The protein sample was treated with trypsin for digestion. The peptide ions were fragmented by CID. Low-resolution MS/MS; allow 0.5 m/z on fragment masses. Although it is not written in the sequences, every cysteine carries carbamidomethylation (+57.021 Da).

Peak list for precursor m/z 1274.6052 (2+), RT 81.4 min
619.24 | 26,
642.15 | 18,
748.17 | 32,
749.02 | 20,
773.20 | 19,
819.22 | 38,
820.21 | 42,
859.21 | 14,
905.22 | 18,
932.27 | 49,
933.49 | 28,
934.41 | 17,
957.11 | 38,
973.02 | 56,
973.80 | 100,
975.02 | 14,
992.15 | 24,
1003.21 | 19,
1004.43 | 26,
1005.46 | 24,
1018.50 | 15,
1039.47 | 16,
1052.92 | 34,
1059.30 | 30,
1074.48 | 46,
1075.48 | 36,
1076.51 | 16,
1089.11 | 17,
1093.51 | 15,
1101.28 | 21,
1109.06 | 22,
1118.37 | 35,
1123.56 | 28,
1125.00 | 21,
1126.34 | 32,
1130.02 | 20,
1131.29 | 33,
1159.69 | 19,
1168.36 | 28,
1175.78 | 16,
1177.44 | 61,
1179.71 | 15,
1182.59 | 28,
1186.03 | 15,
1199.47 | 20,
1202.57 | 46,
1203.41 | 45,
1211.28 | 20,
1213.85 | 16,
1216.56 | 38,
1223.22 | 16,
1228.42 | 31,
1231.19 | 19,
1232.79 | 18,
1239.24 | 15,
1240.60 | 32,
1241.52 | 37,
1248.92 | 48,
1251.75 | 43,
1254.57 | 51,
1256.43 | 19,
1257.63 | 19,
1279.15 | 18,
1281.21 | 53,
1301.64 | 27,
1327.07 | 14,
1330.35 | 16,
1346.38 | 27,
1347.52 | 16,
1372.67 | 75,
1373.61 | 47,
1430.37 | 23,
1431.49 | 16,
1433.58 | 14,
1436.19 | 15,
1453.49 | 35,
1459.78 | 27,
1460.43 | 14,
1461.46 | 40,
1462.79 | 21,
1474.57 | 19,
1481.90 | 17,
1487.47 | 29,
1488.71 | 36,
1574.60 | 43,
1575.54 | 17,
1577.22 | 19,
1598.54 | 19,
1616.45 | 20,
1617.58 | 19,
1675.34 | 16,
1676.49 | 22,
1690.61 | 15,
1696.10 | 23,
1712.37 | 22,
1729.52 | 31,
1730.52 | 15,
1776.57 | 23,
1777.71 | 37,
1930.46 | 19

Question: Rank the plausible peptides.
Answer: AIELDTESDGSEVQAALAEWTGQK (almost certain)

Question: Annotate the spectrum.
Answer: y5 at 619.24, y6 at 748.17, y7 at 819.22, b8 at 859.21, y8 at 932.27, y9 or a10 at 1003.21, y10 at 1074.48, y10 13C at 1075.48, b11 at 1118.37, y22 2+ at 1182.59, y11 at 1202.57, y23 2+ at 1239.24, y12 at 1301.64, b13 at 1346.38, b13 13C at 1347.52, b14 at 1474.57, y15 at 1574.60, y15 13C at 1575.54, b16-H2O at 1598.54, b16 at 1616.45, b16 13C at 1617.58, b17 at 1729.52, b17 13C at 1730.52, y17 at 1776.57

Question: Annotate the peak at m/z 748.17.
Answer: The annotation at m/z 748.17 is y6, which stands for the last 6 residues (EWTGQK), charge 1+.